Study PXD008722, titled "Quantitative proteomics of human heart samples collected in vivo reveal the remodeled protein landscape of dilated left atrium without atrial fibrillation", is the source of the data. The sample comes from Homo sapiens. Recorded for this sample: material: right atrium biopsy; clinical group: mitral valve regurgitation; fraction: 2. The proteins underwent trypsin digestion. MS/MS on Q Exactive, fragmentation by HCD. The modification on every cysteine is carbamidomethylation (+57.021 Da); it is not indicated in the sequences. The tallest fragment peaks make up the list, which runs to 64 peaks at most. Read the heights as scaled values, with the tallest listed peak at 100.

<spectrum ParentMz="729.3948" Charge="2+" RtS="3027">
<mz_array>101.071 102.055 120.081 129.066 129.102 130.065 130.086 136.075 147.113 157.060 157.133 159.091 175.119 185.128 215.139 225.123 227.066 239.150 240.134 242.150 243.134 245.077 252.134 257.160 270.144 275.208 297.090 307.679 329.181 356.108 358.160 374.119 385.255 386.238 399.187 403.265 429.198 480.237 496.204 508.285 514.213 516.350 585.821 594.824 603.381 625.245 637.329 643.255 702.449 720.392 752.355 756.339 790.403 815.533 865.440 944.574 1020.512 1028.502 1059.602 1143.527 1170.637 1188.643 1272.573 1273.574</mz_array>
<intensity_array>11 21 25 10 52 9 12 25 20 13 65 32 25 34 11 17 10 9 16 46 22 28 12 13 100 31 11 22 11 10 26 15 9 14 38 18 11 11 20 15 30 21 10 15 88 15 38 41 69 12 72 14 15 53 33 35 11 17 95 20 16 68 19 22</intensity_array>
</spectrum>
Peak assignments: 147.11 y1 | 275.21 y2 | 403.27 y3 | 516.35 y4 | 603.38 y5 | 702.45 y6 | 815.53 y7 | 944.57 y8 | 1059.60 y9 | 1188.64 y10 | 594.82 y10^2+ | 157.06 b1 | 270.14 b2 | 399.19 b3 | 514.21 b4 | 643.26 b5 | 756.34 b6 | 129.10 y1-H2O | 130.09 y1-NH3 | 385.26 y3-H2O | 386.24 y3-NH3 | 1170.64 y10-H2O | 585.82 y10-H2O^2+ | 252.13 b2-H2O | 496.20 b4-H2O | 625.25 b5-H2O | 129.07 a1 | 242.15 a2 | 720.39 precursor-H2O^2+ | 215.14 internal LE-CO | 225.12 internal LE-H2O | 227.07 internal ED-H2O | 243.13 internal LE | 245.08 internal ED | 257.16 internal QK | 329.18 internal SLQ | 356.11 internal EDE-H2O | 358.16 internal LED | 374.12 internal EDE | 101.07 Q immonium | 102.06 E immonium
Ranking:
1. (fo)-QLEDELVSLQKK | 90%
Modified residues: formylation on the N-terminus
Formula: C63H108N16O23
Error: -1.6 ppm
Matched intensity: 68%
Backbone bonds with an ion: 11 of 11
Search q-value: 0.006
Organism: Homo sapiens
Neutral mass: 1456.775 Da
Stretches of unproven order: none